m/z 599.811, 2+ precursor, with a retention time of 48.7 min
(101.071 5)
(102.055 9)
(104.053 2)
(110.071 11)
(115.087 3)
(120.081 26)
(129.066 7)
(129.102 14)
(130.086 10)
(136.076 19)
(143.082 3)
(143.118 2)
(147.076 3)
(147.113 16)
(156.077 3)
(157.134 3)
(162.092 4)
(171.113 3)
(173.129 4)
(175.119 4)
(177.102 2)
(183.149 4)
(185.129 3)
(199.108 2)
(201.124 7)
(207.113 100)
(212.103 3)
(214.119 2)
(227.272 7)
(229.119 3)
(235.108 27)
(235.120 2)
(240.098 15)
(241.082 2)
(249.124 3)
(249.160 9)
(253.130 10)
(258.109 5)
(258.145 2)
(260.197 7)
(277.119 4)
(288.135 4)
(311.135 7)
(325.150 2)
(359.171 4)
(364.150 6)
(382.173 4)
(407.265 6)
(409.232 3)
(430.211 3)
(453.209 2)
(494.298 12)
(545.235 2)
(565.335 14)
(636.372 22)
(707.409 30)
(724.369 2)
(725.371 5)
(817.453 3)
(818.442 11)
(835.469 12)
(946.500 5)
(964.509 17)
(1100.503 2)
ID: SFEQAAASFLK - secure, 99%
Modifications: none
Chemical formula: C55H83N13O17
Matched intensity: 71%
Bond coverage: 9 of 10
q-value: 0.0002
Precursor neutral mass: 1197.607 Da
Marked peaks: a2 = 207.11 | y7 = 707.41 | b2 = 235.11 | F immonium = 120.08 | y6 = 636.37 | y9 = 964.51 | y1 = 147.11 | int EQ-H2O = 240.10 | y5 = 565.34 | y1-H2O = 129.10 | y4 = 494.30 | y8 = 835.47 | y8-NH3 = 818.44 | y1-NH3 = 130.09 | E immonium = 102.06 | y2 = 260.20 | b3 = 364.15 | y3 = 407.27 | Q immonium = 101.07 | y9-H2O = 946.50 | int EQ = 258.11 | int FE = 277.12 | y8-H2O = 817.45 | y8-H2O(2+) = 409.23 | int AA = 143.08 | int FE-CO = 249.12 | int AA-CO = 115.09 | int AAA = 214.12 | b5-H2O = 545.24

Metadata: Digested with trypsin. The peptide ions were fragmented by HCD.